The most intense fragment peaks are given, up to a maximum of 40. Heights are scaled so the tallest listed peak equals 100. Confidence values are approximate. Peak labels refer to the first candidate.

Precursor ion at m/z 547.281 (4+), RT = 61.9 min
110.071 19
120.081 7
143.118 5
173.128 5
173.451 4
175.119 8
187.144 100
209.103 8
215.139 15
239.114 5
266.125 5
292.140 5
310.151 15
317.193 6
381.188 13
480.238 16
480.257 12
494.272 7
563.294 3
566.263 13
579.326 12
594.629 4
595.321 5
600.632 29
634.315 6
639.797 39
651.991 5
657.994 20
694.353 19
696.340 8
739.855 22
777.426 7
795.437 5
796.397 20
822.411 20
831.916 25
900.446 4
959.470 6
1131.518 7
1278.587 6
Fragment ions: 110.071 immonium H, 120.081 immonium F, 175.119 y1, 187.144 a2, 209.103 internal-HA, 215.139 b2, 239.114 internal-TH, 266.125 internal-HQ, 292.140 internal-ATH-H2O, 310.151 internal-ATH, 317.193 y3, 381.188 internal-ATHA, 480.238 y8^2, 480.257 y4, 566.263 y10^2, 579.326 y5, 595.321 b6, 600.632 y16^3, 634.315 y17^3, 639.797 y11^2, 657.994 y18^3, 694.353 y6, 696.340 y12^2, 739.855 y13^2, 777.426 b8-H2O, 795.437 b8, 796.397 y14^2, 822.411 y7, 831.916 y15^2, 900.446 y16^2, 959.470 y8, 1131.518 y10, 1278.587 y11
Proposed peptide: TLATHALSIFGDHQDVYAAR
How sure: 0.99
Modified residues: none | Chemical formula: C97H148N28O30 | Explained intensity: 94% | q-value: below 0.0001 | Organism: Sulfurospirillum multivorans | Measured neutral mass: 2185.095 Da | Order not fixed by the main ion series: T1-L2, G11-D12

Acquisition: The study covers Sulfurospirillum multivorans and Sulfurospirillum cavolei NBRC 109482. Experimental condition: material: cells; extract: crude extract, short SDS gel cleanup. The proteins had been digested by trypsin. The peptide ions were fragmented by HCD; the mass spectrometer was Orbitrap Fusion.